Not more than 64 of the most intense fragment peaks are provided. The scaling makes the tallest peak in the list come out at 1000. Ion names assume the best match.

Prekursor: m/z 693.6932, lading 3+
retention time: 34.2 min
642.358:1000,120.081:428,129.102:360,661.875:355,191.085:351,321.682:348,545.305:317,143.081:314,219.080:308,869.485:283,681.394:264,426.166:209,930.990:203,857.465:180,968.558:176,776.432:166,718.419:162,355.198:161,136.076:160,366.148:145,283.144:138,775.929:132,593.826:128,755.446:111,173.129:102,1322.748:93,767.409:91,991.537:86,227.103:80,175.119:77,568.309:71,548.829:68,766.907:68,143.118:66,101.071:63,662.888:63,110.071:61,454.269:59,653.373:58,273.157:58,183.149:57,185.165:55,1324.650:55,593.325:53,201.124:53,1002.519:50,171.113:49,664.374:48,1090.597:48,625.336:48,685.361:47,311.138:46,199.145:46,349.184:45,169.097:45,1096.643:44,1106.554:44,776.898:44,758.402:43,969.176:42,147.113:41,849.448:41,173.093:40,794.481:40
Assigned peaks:
  175.119 y1
  349.184 y3
  545.305 y5
  273.157 y5(2+)
  642.358 y6
  321.682 y6(2+)
  755.446 y7
  869.485 y8
  968.558 y9
  1096.643 y10
  548.829 y10(2+)
  1322.748 y12
  661.875 y12(2+)
  718.419 y13(2+)
  775.929 y14(2+)
  857.465 y15(2+)
  930.990 y16(2+)
  219.080 b2
  366.148 b3
  625.336 y6-NH3
  191.085 a2
  227.103 PE internal
  283.144 FY-CO internal
  311.138 FY internal
  355.198 PEK internal
  426.166 FYD internal
  454.269 PEKV internal
  568.309 PEKVN internal
  681.394 PEKVNL internal
  120.081 imm F
  136.076 imm Y
  776.432 y14(2+)+i
Best match: SMFYDLPEKVNLPPVSSR
Reliability: firm, 99%
PTMs: none
Elemental formula: C94H147N23O28S
Explained intensity: 72%
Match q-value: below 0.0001
Source protein: DUF302 domain-containing protein (Amuc_1196, B2URD6)
Location: 165-182
Taxon: Akkermansia muciniphila
Order not shown by the fragments: S1-M2, P7-E8, P14-V15

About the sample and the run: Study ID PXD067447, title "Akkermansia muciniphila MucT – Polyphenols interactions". The material is from Akkermansia muciniphila ATCC BAA-835. Cleaved with trypsin. Acquisition details: instrument Orbitrap Exploris 480, fragmentation HCD.